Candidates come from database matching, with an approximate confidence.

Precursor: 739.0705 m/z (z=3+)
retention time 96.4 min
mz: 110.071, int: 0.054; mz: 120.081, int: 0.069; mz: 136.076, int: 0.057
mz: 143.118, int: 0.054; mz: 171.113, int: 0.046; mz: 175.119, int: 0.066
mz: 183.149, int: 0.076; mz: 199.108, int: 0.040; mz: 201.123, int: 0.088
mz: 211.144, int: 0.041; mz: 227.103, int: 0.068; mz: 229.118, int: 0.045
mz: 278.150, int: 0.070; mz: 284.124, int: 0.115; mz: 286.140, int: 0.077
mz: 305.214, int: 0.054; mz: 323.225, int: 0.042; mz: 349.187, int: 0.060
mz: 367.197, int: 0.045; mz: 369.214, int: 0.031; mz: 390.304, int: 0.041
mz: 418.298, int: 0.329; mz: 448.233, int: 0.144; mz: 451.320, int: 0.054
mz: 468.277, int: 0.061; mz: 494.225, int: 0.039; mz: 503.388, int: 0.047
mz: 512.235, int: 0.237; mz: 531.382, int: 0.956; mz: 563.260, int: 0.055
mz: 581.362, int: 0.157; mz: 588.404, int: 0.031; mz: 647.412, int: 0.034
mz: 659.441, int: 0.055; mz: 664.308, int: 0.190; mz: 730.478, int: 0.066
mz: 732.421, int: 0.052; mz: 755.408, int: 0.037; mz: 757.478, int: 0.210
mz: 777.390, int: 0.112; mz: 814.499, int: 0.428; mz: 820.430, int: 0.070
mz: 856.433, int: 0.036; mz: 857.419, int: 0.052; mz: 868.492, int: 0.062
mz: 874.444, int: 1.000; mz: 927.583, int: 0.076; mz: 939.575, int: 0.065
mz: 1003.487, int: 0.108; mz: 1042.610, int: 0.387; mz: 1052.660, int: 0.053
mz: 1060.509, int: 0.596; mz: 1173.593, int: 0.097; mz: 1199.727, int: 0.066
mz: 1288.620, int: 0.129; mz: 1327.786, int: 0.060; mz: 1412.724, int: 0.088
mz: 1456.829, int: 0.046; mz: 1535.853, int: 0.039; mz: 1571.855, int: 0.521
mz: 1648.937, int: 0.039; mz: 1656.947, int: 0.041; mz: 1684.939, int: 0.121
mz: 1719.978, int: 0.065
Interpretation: [TMTpro]-LIPEGIDIGEPLTDC[Carbamidomethyl]LR
Chance of being right: 99%
Alternative assignments: none
Modifications: a TMTpro tag on the N-terminus and carbamidomethylation on C15; Error: +0.3 ppm; Intensity explained: 72%; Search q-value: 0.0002; Protein: E3 ubiquitin-protein ligase HERC2 (Herc2, A0A0G2JUC9); Location: 1700-1716; Protein's organism: Rattus norvegicus; Measured neutral mass: 2214.190 Da
Assigned peaks:
874.444	y_7+
531.382	b_2+
1060.509	y_9+
814.499	b_5+
1042.610	b_7+
418.298	b_1+
512.235	internal PEGID
757.478	b_4+
664.308	y_5+
448.233	y_3+
1288.620	y_11+
284.124	internal PEG
777.390	y_6+
1003.487	y_8+
1173.593	y_10+
201.123	internal ID-CO
286.140	internal GID
183.149	internal IP-CO
927.583	b_6+
227.103	internal PE
175.119	y_1+
563.260	y_4+
305.214	whole tag
143.118	internal GI-CO
857.419	y_7-NH3+
503.388	a_2+
171.113	internal GI
229.118	internal ID
390.304	a_1+
211.144	internal IP
199.108	internal PE-CO
856.433	y_7-H2O+

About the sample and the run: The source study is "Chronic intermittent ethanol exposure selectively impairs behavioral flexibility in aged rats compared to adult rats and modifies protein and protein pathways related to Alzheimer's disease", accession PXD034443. The sample is from Rattus norvegicus. Sample details: material: hippocampus; time: aged (70 weeks old at start); tmt mix: ethanol gavage and water gavage rats; fraction: 23. The proteins underwent trypsin digestion. MS used: Q Exactive HF.